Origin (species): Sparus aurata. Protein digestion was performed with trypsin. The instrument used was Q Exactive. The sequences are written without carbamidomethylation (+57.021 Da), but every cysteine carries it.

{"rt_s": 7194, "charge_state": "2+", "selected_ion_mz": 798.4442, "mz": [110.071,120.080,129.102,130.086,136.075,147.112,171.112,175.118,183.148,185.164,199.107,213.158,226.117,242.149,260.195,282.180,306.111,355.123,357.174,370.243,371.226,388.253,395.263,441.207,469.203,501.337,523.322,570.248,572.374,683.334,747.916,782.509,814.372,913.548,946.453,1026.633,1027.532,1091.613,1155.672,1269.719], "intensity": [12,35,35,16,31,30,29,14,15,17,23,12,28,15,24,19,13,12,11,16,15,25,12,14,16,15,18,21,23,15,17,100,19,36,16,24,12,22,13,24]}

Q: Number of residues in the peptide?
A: Number of residues: 14.

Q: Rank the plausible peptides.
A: TPQNELMPIAIQLK
How sure: very strong, 99%
Could also be: n/a

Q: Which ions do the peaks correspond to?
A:
| m/z | ion |
|---|---|
| 129.102 | y1-H2O |
| 130.086 | y1-NH3 |
| 147.112 | y1 |
| 171.112 | a2 |
| 199.107 | b2 |
| 226.117 | internal-PQ |
| 242.149 | internal-IQ |
| 260.195 | y2 |
| 282.180 | internal-PIA |
| 357.174 | internal-NEL |
| 370.243 | y3-H2O |
| 371.226 | y3-NH3 |
| 388.253 | y3 |
| 395.263 | internal-PIAI |
| 441.207 | b4 |
| 469.203 | internal-PQNE |
| 501.337 | y4 |
| 523.322 | internal-PIAIQ |
| 570.248 | b5 |
| 572.374 | y5 |
| 683.334 | b6 |
| 747.916 | y13++ |
| 782.509 | y7 |
| 814.372 | b7 |
| 913.548 | y8 |
| 1026.633 | y9 |
| 1155.672 | y10 |
| 1269.719 | y11 |

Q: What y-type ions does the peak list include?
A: y1, y2, y3, y4, y5, y7, y8, y9, y10, y11 and y13.

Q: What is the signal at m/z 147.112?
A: The annotation at m/z 147.112 is y1, which stands for the last residue (K), charge 1+.

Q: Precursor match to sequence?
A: m/z (calc) = 798.4449; error = -0.9 ppm.